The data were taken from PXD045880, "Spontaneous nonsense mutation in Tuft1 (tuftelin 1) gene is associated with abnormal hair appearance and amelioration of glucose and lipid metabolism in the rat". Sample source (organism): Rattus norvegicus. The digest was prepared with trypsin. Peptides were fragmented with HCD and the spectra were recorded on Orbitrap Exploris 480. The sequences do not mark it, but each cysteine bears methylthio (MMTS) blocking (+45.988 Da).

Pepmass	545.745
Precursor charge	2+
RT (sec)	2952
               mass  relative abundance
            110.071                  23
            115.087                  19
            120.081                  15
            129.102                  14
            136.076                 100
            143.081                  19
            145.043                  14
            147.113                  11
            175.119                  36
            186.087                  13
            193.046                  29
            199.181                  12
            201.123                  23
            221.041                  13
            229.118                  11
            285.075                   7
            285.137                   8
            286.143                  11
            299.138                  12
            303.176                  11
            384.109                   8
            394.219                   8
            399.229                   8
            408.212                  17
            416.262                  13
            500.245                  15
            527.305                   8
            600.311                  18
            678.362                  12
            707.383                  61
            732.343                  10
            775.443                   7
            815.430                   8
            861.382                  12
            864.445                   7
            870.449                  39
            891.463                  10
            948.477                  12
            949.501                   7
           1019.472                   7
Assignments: imm. Y 136.076; y1 175.119; a2 193.046; b2 221.041; y2 303.176; b3 384.109; y3 416.262; y5 707.383; y6 870.449
Ranked matches:
#1 ACYYQIQR (98%)
Mods: only the fixed ones; Formula: C47H71N13O13S2; Theoretical neutral mass: 1089.4736 Da; Matched intensity: 45%; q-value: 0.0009; Protein: Alsin (Als2, P0C5Y8); Location: 1640-1647; Neutral mass: 1089.475 Da